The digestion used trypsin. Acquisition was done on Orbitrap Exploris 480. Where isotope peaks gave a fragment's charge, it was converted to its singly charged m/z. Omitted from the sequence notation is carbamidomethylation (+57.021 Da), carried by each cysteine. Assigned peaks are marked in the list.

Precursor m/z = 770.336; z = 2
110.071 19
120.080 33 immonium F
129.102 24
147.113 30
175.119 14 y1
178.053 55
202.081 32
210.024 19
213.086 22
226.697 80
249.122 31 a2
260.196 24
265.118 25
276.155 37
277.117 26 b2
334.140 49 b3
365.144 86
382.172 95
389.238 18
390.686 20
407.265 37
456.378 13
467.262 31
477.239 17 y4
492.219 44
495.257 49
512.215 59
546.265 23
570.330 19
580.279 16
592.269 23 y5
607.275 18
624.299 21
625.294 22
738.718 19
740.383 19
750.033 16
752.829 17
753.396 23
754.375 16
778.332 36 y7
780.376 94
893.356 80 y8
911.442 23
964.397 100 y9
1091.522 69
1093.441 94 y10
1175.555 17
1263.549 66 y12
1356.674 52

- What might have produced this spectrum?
  FEGLEADADDSNTR (90%)